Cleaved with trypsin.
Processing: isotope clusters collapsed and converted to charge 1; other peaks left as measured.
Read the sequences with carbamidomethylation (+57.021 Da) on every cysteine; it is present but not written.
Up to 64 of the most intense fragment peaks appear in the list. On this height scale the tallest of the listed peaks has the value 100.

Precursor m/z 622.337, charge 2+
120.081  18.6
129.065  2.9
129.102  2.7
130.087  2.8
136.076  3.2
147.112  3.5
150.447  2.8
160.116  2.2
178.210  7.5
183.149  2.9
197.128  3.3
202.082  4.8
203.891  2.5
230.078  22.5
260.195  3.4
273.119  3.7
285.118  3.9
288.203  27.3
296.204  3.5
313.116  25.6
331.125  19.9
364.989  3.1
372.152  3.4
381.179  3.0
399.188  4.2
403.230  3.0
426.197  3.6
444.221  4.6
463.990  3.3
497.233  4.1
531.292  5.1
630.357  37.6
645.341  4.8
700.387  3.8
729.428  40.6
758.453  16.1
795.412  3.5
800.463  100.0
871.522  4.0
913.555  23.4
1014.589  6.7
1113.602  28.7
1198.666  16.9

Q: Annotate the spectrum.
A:
- y2+, 288.203
- y3+, 403.230
- y4+, 531.292
- y5+, 630.357
- y6+, 729.428
- y7+, 800.463
- y8+, 913.555
- y9+, 1014.589
- b2+, 230.078
- b3+, 331.125
- b3-H2O+, 313.116
- b4-H2O+, 426.197
- b5-H2O+, 497.233
- a2+, 202.082

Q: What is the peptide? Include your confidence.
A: DNTLAVVQDLR
ID confidence: near certain

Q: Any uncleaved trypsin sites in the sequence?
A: No, none.

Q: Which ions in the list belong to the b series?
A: b2 and b3.